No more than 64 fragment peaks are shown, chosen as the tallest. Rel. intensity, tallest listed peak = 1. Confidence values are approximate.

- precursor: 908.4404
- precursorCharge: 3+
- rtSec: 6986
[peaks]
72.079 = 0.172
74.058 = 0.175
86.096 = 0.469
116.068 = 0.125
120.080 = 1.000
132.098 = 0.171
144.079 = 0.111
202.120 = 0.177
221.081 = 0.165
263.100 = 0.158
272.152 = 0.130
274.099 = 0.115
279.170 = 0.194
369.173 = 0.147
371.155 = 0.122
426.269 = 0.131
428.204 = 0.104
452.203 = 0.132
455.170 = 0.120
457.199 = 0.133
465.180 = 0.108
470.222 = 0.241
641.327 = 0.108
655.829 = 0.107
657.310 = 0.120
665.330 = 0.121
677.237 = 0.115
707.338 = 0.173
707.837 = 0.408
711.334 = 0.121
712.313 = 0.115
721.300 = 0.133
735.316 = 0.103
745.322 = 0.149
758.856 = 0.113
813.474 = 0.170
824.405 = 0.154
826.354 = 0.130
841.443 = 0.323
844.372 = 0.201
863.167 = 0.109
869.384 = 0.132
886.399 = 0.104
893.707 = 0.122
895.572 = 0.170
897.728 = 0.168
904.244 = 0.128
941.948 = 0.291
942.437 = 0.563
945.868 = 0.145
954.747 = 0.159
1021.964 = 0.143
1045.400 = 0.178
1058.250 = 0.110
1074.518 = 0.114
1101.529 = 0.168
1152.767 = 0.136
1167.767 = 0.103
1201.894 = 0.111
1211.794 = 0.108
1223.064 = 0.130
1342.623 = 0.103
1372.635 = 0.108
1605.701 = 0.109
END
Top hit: ISALNDAGVPVGDTPEEVADHIEDFL
Assignment confidence: tentative
Observed mass: 2722.299 Da
Ion assignments:
- imm. F, 120.080
- imm. L/I, 86.096
- b9, 841.443
- y17++, 941.948
- int(PVGDT), 470.222
- y2, 279.170
- y12++, 707.338
- imm. V, 72.079
- b9-NH3, 824.405
- b24++, 1223.064
- int(GDTP), 371.155

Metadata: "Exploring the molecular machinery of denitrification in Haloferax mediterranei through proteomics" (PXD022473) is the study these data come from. The material is from Haloferax mediterranei ATCC 33500. Sample details: strain: R-4 (ATCC 33500); material: membrane fraction (detergent micelles); genotype: wild type; treatment: anaerobic with 50 mM nitrate (denitrifying); time: 6 days anaerobic incubation; medium: 20% salt water with 0.5% yeast extract; extract: Triton X-100 solubilised membrane proteins; method: reversed-phase peptide LC, positive ESI QTOF, Auto MS/MS. Digestion protease: trypsin. Note that fragmentation was by CID.